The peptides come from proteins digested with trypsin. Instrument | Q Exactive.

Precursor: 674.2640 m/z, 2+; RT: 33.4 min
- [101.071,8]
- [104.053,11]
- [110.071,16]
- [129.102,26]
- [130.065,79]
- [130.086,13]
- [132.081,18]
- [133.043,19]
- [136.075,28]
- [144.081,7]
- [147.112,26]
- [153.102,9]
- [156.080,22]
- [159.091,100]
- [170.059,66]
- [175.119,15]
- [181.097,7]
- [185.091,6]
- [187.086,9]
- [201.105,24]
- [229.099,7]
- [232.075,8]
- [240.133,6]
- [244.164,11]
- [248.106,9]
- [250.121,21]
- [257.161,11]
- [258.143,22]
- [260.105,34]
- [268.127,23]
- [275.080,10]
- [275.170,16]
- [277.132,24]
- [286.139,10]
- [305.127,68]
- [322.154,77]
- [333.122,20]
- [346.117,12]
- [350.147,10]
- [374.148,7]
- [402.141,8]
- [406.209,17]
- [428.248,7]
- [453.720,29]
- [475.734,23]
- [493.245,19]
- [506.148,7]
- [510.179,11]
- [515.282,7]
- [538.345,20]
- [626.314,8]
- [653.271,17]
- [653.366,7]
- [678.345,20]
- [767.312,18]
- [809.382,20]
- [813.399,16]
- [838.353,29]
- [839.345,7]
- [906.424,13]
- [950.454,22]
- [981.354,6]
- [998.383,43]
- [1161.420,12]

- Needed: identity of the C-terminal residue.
  Residue: lysine (K).

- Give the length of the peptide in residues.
  Residues: 10.

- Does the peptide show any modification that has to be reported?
  Yes, the peptide carries carbamidomethylation on C3 and carbamidomethylation on C6.

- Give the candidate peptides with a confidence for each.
  WYC[Carbamidomethyl]ANC[Carbamidomethyl]SMQK (99%)

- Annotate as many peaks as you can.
  101.07 Imm-Q
104.05 Imm-M
129.10 y1-H2O
130.09 y1-NH3
133.04 Imm-C(cam)
136.08 Imm-Y
147.11 y1
159.09 Imm-W
257.16 y2-H2O
258.14 y2-NH3
275.17 y2
322.15 a2
346.12 int(C[Carbamidomethyl]AN)
350.15 b2
406.21 y3
493.25 y4
506.15 int(C[Carbamidomethyl]ANC[Carbamidomethyl])
510.18 b3
653.27 y5
767.31 y6
838.35 y7
981.35 y8-NH3
998.38 y8

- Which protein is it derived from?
  Uncharacterized protein (NITMOv2_1138, A0A0K2G9N3), residues 45 to 54.

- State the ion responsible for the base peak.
  m/z 159.091: Imm-W, the immonium ion of tryptophan.